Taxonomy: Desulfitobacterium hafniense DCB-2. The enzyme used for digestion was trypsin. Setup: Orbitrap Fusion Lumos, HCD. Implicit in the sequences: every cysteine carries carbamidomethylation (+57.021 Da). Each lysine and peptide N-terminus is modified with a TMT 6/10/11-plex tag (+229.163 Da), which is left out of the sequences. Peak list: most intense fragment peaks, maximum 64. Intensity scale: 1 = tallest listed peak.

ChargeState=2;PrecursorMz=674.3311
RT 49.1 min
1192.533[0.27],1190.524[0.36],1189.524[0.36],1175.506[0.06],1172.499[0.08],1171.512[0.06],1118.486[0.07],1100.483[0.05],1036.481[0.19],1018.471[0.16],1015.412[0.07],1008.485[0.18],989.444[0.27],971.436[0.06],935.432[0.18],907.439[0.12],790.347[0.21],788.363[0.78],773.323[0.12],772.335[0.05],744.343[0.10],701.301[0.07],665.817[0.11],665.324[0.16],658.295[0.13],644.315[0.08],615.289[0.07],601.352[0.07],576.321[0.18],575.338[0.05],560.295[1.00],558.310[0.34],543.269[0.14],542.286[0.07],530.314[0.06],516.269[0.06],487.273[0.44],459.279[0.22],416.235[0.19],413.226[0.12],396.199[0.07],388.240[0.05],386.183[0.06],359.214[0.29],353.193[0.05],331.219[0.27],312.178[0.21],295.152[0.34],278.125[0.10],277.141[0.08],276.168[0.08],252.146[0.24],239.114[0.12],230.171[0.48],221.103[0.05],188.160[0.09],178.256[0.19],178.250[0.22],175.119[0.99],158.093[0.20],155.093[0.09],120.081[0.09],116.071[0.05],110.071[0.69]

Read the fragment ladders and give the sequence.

A precursor at m/z 674.3311 with charge 2+ means a neutral mass of 1346.648 Da.

Start at 19.018 (water plus a proton) and follow the y series from the C-terminus:
y1 175.119: +156.101 = R
y2 312.178: +137.059 = H
y3 413.226: +101.048 = T
y4 560.295: +147.069 = F
y6 790.347: +230.052 = possibly D + D
y? 989.444: +199.097 = a mass that would fit A + Q
Gap from the last y ion to MH+: 358.21 = E with the terminal +229.16

b ladder from the N-terminus, baseline proton = 1.007:
b1 359.214: +358.207 = E with the terminal +229.16
b2 416.235: +57.021 = G
b3 487.273: +71.038 = A
b4 558.310: +71.037 = A
b6 788.363: +230.053 = possibly D + D
b7 935.432: +147.069 = F
b8 1036.481: +101.049 = T
What is left from the last b ion to MH+ less water: 293.16 = a mass that would fit H + R

So far the sequence reads EGAA[gap 230.053]FTHR, with masses in place of the unread parts.

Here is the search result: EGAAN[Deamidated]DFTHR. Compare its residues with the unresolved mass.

- N[Deamidated]D: calculated 230.054, observed 230.053
Peptide mass: 1346.642 Da (calculated).

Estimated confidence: strong
Peak identities:
  175.119 y1
  312.178 y2
  413.226 y3
  560.295 y4
  790.347 y6
  989.444 y9
  359.214 b1
  416.235 b2
  487.273 b3
  558.310 b4
  788.363 b6
  935.432 b7
  1036.481 b8
  158.093 y1-NH3
  295.152 y2-NH3
  396.199 y3-NH3
  542.286 y4-H2O
  543.269 y4-NH3
  658.295 y5-NH3
  772.335 y6-H2O
  773.323 y6-NH3
  971.436 y9-H2O
  1018.471 b8-H2O
  331.219 a1
  388.240 a2
  459.279 a3
  530.314 a4
  907.439 a7
  1008.485 a8
  665.324 parent-H2O++
  665.817 parent-NH3++
  221.103 int TH-H2O
  239.114 int TH
  386.183 int FTH
  110.071 imm(H)
  120.081 imm(F)
  230.171 intact tag